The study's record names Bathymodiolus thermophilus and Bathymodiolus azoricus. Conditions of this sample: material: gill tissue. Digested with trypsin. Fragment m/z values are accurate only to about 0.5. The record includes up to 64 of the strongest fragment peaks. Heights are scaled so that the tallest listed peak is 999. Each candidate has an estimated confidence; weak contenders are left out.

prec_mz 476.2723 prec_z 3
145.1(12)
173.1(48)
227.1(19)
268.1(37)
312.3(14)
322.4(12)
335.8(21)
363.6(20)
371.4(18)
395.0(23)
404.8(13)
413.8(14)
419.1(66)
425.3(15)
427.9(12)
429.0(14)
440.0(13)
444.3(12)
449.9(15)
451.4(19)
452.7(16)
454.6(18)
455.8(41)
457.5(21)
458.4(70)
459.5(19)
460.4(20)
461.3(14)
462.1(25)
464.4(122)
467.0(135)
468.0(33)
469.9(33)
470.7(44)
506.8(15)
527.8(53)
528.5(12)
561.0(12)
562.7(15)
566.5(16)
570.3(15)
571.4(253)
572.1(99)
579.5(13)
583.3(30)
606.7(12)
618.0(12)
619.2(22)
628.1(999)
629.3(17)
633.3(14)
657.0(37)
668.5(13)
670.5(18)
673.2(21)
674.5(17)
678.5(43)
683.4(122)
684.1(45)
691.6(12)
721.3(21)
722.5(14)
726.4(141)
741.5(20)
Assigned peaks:
- y5, 583.3
- y7 +AS, 741.5
- y10 2+ +SLL, 527.8
- y11 2+ +S, 571.4
- y12 2+ +I, 628.1
- y13 2+ +T, 678.5
- b2 +AT, 173.1
- b3-H2O, 268.1
Rank 1: ATISSLLASSALHR
How sure: 99%
Mods: none; Theoretical neutral mass: 1425.7940 Da; Intensity explained: 47%; Cleavages seen: 6 of 13; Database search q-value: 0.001; Precursor neutral mass: 1425.795 Da; Residues the ladder does not order: S5-L7, A8-S9, S10-R14